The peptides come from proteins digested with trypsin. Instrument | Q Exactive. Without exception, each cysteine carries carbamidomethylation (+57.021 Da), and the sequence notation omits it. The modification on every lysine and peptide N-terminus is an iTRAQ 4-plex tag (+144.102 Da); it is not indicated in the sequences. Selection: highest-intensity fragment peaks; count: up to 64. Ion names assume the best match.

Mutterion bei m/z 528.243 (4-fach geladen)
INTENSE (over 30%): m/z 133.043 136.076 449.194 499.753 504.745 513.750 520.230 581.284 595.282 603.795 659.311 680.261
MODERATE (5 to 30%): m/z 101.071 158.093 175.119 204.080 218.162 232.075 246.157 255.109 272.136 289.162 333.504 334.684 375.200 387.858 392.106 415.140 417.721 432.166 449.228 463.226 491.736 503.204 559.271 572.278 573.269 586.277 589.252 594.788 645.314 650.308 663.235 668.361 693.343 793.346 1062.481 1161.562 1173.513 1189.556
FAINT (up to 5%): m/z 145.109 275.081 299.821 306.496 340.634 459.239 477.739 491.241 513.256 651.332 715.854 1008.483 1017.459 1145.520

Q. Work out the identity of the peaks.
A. 175.119 is y1, 289.162 is y2, 449.194 is y3, 520.230 is y4, 680.261 is y5, 340.634 is y5 2+, 793.346 is y6, 246.157 is b1, 375.200 is b2, 668.361 is b4, 334.684 is b4 2+, 463.226 is b6 2+, 513.750 is b7 2+, 1189.556 is b8, 595.282 is b8 2+, 659.311 is b9 2+, 715.854 is b10 2+, 158.093 is y1-NH3, 272.136 is y2-NH3, 432.166 is y3-NH3, 503.204 is y4-NH3, 663.235 is y5-NH3, 651.332 is b4-NH3, 1008.483 is b7-H2O, 504.745 is b7-H2O 2+, 586.277 is b8-H2O 2+, 650.308 is b9-H2O 2+, 218.162 is a1, 1161.562 is a8, 204.080 is int CA-CO, 232.075 is int CA, 275.081 is int CN, 392.106 is int CAC, 101.071 is Q immonium, 133.043 is C(cam) immonium, 136.076 is Y immonium, 145.109 is intact tag

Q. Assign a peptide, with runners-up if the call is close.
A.
- TEHRPCTYQLCACNR | 0.99

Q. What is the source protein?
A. Protein MENT (Ment, Q569E4), residues 252 to 266.